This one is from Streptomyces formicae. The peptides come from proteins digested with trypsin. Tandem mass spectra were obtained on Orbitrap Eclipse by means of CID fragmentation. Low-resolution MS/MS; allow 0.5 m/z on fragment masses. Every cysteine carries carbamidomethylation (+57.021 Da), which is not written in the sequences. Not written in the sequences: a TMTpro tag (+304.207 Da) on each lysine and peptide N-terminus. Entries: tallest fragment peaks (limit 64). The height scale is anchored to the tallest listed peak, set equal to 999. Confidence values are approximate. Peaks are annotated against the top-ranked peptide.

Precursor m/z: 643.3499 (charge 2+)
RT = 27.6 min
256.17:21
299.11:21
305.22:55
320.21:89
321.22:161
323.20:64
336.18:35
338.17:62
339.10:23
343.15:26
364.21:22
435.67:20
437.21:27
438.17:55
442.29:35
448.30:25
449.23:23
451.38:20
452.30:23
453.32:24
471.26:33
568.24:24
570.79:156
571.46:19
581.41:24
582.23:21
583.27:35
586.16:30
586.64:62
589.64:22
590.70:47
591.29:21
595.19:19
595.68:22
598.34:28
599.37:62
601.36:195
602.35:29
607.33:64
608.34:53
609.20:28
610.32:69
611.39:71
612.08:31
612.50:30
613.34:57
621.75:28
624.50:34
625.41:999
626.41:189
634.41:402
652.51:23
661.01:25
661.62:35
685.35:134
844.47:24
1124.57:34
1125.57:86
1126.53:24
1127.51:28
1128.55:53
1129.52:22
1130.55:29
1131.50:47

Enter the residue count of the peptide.
Number of residues: 9.

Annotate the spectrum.
* 442.29 = b1
* 601.36 = y6
* 602.35 = y6 iso1
* 634.41 = p-H2O++
* 685.35 = b3
* 844.47 = y8

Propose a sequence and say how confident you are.
HQDGQALGR
Assignment confidence: firm